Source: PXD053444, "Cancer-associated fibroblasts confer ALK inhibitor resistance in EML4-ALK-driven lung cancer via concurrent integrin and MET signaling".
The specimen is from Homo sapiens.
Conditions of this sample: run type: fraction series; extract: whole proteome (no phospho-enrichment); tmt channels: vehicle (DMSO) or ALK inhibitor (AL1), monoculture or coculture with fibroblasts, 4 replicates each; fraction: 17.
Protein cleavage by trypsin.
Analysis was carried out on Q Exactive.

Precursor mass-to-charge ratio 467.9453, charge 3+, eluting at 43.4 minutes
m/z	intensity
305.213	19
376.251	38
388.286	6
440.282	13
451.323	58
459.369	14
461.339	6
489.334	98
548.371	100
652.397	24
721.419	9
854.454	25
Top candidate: (tmtpro)-ALYSDPK(tmtpro) (prob. 99%)
Formula: C52[13C]14H106N10[15N]4O18 | Calculated mass: 1400.8161 Da | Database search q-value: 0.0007 | From protein: Retinoid-inducible serine carboxypeptidase (SCPEP1, Q9HB40) | Precursor neutral mass: 1400.814 Da
Interpreted peaks:
305.213	19	whole tag
376.251	38	b1
388.286	6	?
440.282	13	?
451.323	58	y1
459.369	14	?
461.339	6	a2
489.334	98	b2
548.371	100	y2
652.397	24	b3
721.419	9	b4-H2O
854.454	25	b5